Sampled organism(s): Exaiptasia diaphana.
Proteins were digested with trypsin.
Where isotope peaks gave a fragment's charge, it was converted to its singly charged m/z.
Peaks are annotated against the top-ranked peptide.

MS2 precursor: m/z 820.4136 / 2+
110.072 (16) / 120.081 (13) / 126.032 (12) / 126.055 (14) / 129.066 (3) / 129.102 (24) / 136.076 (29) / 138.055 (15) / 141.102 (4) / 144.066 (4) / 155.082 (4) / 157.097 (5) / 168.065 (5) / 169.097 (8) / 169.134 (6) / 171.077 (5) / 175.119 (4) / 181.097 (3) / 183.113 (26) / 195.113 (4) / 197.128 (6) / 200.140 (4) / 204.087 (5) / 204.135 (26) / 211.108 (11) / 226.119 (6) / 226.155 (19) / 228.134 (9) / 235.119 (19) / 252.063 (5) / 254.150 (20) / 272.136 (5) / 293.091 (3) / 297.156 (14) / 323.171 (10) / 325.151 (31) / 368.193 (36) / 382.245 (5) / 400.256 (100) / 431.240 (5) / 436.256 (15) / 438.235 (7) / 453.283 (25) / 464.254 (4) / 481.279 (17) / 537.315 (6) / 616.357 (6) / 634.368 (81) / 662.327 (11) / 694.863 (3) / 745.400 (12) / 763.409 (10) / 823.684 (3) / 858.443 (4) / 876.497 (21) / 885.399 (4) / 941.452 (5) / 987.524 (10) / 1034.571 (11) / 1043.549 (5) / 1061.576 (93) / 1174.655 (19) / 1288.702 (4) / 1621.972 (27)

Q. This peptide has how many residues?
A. 15 residues.

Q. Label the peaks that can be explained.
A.
204.135	y(2)
400.256	y(4)
537.315	y(5)
634.368	y(6)
763.409	y(7)
876.497	y(8)
1061.576	y(10)
1174.655	y(11)
1288.702	y(12)
129.102	y(1)-H2O
382.245	y(4)-H2O
745.400	y(7)-H2O
987.524	y(9)-NH3
254.150	b(3)-H3PO4
368.193	b(4)-H3PO4
481.279	b(5)-H3PO4
157.097	int VG
169.134	int PV-CO
197.128	int PV
200.140	int LN-CO
228.134	int LN
235.119	int PH
431.240	int PHPV
110.072	imm. H

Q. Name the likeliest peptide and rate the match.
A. AS[Phospho]LNLGQLEPHPVGK
Chance of being right: 0.99